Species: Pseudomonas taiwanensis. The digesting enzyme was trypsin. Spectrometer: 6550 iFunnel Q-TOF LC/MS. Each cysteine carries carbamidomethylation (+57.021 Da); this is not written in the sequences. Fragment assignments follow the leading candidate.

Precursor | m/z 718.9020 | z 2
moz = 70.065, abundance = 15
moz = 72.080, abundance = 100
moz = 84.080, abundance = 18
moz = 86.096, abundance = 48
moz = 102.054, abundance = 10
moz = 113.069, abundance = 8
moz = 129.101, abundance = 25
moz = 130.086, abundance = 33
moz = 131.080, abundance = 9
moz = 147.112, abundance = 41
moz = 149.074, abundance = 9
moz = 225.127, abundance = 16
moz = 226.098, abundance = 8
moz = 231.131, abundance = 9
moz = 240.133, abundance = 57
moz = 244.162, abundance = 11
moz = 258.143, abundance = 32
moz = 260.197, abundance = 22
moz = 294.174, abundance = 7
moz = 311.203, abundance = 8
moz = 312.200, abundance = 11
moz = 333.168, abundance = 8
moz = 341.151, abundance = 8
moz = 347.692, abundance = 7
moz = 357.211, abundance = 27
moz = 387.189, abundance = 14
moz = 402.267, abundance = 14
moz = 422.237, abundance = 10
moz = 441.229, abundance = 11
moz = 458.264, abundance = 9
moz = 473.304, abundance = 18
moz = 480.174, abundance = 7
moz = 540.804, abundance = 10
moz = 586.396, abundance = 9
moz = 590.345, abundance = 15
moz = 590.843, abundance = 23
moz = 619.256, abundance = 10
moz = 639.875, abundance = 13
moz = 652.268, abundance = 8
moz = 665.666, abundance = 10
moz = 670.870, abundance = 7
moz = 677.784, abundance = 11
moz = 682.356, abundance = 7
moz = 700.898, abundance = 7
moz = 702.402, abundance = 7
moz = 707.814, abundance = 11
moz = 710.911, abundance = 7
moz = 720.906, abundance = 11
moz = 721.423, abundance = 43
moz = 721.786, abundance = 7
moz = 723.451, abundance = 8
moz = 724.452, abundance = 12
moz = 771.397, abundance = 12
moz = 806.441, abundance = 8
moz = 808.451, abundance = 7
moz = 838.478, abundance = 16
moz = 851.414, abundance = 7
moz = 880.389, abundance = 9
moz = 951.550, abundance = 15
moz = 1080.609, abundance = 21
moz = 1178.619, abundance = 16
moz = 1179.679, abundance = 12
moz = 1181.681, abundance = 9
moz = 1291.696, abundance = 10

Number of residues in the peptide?
Number of residues: 14.

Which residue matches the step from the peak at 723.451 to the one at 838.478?
The peaks are 115.027 apart, matching aspartate (D) with residue mass 115.027.

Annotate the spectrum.
imm. V at 72.080 | imm. K-NH3 at 84.080 | imm. L/I at 86.096 | imm. E at 102.054 | y1-H2O at 129.101 | y1-NH3 at 130.086 | a2 at 131.080 | y1 at 147.112 | b3-H2O at 240.133 | b3 at 258.143 | y2 at 260.197 | b4 at 357.211 | y4 at 402.267 | y5 at 473.304 | y10++ at 540.804 | y6 at 586.396 | y11++ at 590.345 | y12++ at 639.875 | y7 at 723.451 | y8 at 838.478 | b8 at 851.414 | y9 at 951.550 | y10 at 1080.609 | y11 at 1179.679

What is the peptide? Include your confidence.
GTVVELDHLAAAIK (0.99)

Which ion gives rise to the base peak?
You are looking at imm. V at m/z 72.080, which corresponds to the immonium ion of valine.

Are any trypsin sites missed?
None.

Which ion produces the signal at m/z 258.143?
The peak at m/z 258.143 is the ion b3, which here means the first 3 residues (GTV), charge 1+.